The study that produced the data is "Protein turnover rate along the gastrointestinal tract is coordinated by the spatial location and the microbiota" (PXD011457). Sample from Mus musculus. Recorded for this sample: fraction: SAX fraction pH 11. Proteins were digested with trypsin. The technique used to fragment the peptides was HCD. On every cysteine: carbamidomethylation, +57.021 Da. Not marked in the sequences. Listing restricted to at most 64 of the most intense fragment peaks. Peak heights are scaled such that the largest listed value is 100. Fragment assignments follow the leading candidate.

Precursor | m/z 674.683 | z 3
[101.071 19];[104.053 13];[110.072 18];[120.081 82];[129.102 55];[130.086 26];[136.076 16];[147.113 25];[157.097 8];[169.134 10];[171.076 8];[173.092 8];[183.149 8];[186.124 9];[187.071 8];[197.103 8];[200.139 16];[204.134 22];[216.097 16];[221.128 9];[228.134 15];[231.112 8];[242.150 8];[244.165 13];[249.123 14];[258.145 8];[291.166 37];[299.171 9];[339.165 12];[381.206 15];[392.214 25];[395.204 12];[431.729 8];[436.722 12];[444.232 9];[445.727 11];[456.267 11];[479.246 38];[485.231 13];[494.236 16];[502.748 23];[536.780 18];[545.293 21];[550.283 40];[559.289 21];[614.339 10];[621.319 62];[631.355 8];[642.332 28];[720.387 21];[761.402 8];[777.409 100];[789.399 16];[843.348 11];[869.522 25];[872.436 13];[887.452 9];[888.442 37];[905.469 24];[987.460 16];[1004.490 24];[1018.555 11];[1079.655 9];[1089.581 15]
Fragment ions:
- 147.113: y_1
- 204.134: y_2
- 291.166: y_3
- 392.214: y_4
- 479.246: y_5
- 550.283: y_6
- 621.319: y_7
- 720.387: y_8
- 777.409: y_9
- 905.469: y_10
- 1018.555: y_11
- 456.267: b_4
- 642.332: b_6
- 789.399: b_7
- 395.204: b_7^2
- 445.727: b_8^2
- 1004.490: b_9
- 502.748: b_9^2
- 559.289: b_10^2
- 129.102: y_1-18
- 130.086: y_1-17
- 186.124: y_2-18
- 887.452: y_10-18
- 888.442: y_10-17
- 444.232: y_10-18^2
- 197.103: b_2-17
- 872.436: b_8-18
- 436.722: b_8-18^2
- 987.460: b_9-17
- 494.236: b_9-17^2
- 614.339: a_6
- 761.402: a_7
- 157.097: internal GV
- 187.071: internal GE
- 200.139: internal NL-28
- 216.097: internal TN
- 221.128: internal FT-28
- 228.134: internal NL
- 231.112: internal FT-18
- 242.150: internal LQ
- 249.123: internal FT
- 299.171: internal LQG
- 101.071: imm Q
- 120.081: imm F
Ranking:
  GRNKGEFTNLQGVAASTSGK (almost certain)
Formula: C84H140N28O30 | Share of listed intensity explained: 79% | Bonds covered: 15 of 19 | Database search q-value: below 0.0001 | Source protein: Tripartite motif-containing protein 2 (Trim2, Q9ESN6) | Protein positions: 480-499 | Organism: Mus musculus